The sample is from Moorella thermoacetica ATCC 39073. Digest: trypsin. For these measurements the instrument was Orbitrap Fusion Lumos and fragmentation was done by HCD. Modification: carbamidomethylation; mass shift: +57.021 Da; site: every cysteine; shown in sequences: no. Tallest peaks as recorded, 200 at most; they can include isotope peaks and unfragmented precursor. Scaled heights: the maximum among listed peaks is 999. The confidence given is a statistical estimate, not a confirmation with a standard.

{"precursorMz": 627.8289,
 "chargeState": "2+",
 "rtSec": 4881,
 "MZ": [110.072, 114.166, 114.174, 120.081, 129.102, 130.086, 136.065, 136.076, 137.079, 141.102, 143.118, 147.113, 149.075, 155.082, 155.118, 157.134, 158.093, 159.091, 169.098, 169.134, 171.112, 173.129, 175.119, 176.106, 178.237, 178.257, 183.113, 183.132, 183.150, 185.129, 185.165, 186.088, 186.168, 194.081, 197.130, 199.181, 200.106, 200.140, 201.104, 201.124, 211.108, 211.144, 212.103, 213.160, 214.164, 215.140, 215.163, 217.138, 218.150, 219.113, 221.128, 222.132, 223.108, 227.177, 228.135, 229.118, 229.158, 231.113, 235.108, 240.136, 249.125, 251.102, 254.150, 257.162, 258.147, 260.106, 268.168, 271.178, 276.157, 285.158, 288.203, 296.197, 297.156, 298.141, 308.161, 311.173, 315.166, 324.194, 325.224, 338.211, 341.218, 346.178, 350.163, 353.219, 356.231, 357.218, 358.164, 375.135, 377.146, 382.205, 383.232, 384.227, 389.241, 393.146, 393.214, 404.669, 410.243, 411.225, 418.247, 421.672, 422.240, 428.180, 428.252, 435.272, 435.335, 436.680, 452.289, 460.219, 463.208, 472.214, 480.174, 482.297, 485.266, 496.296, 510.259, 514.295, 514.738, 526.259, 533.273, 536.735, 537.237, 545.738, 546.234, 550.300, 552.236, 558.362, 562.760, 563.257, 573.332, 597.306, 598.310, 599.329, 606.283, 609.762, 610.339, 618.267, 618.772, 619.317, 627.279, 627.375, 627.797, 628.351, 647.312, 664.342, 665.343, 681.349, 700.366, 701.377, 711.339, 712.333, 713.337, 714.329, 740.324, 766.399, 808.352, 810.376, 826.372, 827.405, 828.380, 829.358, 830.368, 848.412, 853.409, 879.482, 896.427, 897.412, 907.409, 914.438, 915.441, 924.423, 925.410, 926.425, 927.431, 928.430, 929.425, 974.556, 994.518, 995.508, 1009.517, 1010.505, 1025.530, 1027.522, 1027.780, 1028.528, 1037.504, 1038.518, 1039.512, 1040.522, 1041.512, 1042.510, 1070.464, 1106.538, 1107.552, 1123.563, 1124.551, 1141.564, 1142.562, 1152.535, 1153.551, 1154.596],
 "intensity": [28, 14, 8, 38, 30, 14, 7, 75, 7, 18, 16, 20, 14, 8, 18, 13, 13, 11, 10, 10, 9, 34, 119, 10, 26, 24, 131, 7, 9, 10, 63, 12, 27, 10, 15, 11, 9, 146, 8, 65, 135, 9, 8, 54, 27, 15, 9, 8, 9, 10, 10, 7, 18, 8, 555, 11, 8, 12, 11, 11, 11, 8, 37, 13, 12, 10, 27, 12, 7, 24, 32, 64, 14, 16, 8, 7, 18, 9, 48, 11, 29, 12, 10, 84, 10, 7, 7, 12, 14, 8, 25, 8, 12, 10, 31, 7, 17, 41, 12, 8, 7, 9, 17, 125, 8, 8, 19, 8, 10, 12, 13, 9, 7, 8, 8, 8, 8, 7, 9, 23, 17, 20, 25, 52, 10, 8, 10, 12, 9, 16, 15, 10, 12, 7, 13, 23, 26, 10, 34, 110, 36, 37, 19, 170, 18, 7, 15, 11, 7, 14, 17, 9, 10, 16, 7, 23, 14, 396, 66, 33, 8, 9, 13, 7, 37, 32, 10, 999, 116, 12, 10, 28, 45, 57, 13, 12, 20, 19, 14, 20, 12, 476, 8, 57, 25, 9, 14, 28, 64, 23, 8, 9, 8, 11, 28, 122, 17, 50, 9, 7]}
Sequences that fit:
  LNISYNDFIR	0.99
Mods: none | Theoretical neutral mass: 1253.6404 Da | Mass error: +2.2 ppm | Bonds covered: 9 of 9 | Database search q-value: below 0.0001 | Order taken from the database: none
Interpreted peaks:
914.44  y7
228.14  b2
1027.52  y8
827.41  y6
664.34  y5
200.14  a2
211.11  b2-17
183.11  IS-18 internal
435.27  y3
1141.56  y9
175.12  y1
915.44  y7 isotope
136.08  imm Y
201.12  IS internal
1028.53  y8 isotope
550.30  y4
411.23  b4-17
120.08  imm F
896.43  y7-18
173.13  IS-28 internal
288.20  y2
897.41  y7-17
341.22  b3
810.38  y6-17
647.31  y5-17
223.11  SY-28 internal
315.17  NIS internal
665.34  y5 isotope
1142.56  y9 isotope
410.24  b4-18
428.25  b4
297.16  NIS-18 internal
1009.52  y8-18
377.15  NDF internal
158.09  y1-17
480.17  SYND internal
271.18  y2-17
418.25  y3-17
1123.56  y9-18
619.32  p-17^2
324.19  b3-17
533.27  y4-17
251.10  SY internal
137.08  imm Y isotope